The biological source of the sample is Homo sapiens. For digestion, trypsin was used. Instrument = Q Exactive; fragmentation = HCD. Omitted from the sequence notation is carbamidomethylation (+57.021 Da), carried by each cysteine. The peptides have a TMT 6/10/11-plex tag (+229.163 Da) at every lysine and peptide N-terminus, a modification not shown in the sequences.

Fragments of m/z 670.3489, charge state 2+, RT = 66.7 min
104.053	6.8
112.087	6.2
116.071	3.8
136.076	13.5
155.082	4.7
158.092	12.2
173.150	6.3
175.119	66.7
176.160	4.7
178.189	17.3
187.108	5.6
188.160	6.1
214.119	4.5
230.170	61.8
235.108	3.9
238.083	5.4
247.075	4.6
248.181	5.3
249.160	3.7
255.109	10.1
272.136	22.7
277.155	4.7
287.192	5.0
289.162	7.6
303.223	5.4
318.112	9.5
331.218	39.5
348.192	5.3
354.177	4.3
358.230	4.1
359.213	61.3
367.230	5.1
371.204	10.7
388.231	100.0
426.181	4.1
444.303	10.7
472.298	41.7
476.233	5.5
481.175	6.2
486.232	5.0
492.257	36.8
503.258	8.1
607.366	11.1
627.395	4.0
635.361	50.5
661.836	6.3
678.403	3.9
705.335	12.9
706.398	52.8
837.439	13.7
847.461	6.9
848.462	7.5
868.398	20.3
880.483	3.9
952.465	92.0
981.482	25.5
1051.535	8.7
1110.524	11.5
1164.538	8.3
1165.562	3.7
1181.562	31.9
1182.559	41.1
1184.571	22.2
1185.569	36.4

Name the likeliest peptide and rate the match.
1. ELYAMDVNR, probability 99%

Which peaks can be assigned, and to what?
Imm-M = 104.053, Imm-R-NH3 = 112.087, Imm-Y = 136.076, y1-NH3 = 158.092, y1 = 175.119, int VN = 214.119, cleaved tag = 230.170, int YA = 235.108, int MD = 247.075, int LY-CO = 249.160, y2-NH3 = 272.136, int LY = 277.155, y2 = 289.162, int AMD = 318.112, a1 = 331.218, int LYA = 348.192, b1 = 359.213, y3-NH3 = 371.204, y3 = 388.231, a2 = 444.303, b2 = 472.298, int YAMD = 481.175, y4-NH3 = 486.232, y4 = 503.258, a3 = 607.366, b3 = 635.361, prec-NH3^2+ = 661.836, a4 = 678.403, y6 = 705.335, b4 = 706.398, b5 = 837.439, y7 = 868.398, b6 = 952.465, y8 = 981.482, b7 = 1051.535